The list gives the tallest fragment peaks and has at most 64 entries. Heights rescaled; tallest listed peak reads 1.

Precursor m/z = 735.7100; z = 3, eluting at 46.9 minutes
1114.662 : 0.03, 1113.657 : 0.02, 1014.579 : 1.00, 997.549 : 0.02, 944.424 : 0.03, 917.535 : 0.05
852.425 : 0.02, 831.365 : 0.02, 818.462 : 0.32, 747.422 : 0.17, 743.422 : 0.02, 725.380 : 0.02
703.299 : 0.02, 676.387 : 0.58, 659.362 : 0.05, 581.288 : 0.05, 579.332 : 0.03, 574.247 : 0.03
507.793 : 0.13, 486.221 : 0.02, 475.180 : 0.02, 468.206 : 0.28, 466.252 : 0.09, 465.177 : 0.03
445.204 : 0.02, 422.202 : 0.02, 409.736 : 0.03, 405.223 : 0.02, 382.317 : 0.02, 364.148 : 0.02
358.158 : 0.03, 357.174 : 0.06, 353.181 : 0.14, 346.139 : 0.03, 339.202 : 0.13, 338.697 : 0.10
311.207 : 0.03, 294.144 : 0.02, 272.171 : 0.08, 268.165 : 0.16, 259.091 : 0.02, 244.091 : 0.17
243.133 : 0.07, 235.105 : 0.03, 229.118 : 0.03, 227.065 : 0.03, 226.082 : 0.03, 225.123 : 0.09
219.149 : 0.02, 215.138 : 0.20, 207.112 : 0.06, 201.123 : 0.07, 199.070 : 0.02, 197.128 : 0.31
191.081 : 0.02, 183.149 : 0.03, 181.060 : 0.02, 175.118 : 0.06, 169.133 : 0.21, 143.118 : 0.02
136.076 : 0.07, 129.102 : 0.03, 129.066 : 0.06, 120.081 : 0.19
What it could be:
1. EIQDLEESFVPVAAPLGHPR selected as M+1 (0.90)
Molecular formula: C99H154N26O31; Monoisotopic mass: 2203.1273 Da; Protein match: Neugrin (NGRN, Q9NPE2); Taxon: Homo sapiens
Fragment ions: 120.081 (imm. F), 169.133 (int. VP-CO), 175.118 (y1), 197.128 (int. VP), 201.123 (int. DL-CO), 207.112 (int. SF-CO), 215.138 (a2), 225.123 (b2-H2O), 229.118 (int. DL), 235.105 (int. SF), 243.133 (b2), 244.091 (int. QD), 259.091 (int. EE), 268.165 (int. PVA), 272.171 (y2), 338.697 (y6^2), 339.202 (int. PVAA), 346.139 (int. ESF-H2O), 353.181 (b3-H2O), 357.174 (int. IQD), 358.158 (int. DLE), 364.148 (int. ESF), 405.223 (int. PLGH), 409.736 (y8^2), 466.252 (y4), 468.206 (b4-H2O), 486.221 (b4), 507.793 (y10^2), 579.332 (y5), 581.288 (b5-H2O), 659.362 (y6-NH3), 676.387 (y6), 747.422 (y7), 818.462 (y8), 917.535 (y9), 944.424 (b8), 997.549 (y10-NH3), 1014.579 (y10), 1113.657 (y11), 1114.662 (y11 M+1)

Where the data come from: Organism: Homo sapiens. The digestion used trypsin. The technique used to fragment the peptides was HCD.